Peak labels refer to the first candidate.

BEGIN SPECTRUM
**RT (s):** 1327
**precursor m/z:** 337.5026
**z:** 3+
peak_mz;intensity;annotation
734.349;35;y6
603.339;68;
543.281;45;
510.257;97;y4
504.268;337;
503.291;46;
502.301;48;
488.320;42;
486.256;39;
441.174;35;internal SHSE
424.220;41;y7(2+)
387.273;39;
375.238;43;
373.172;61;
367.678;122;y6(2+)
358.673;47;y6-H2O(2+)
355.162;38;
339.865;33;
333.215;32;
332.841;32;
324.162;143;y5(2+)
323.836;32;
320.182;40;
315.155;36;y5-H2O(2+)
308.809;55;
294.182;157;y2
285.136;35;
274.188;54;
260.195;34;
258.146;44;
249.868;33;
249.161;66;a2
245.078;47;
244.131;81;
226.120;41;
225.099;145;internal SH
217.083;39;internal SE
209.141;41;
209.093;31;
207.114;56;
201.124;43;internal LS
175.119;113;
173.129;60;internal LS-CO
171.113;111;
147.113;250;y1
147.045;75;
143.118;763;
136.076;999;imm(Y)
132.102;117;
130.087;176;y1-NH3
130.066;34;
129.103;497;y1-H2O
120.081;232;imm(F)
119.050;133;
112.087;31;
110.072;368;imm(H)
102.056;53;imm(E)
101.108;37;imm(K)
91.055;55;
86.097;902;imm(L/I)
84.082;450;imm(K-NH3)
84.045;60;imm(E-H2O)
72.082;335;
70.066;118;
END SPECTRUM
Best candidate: YLSHSEFK (confidence 99%)
Molecular formula: C47H67N11O14
Precursor error: -0.9 ppm
Explained intensity: 60%
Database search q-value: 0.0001
From protein: Stalled ribosome sensor GCN1 (GCN1, Q92616)
Residues: 252-259

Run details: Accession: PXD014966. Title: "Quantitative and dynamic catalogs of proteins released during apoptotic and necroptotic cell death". Organism: Homo sapiens. Recorded for this sample: time: 7 h; method: label-free. Enzyme: trypsin. MS/MS fragmentation: HCD.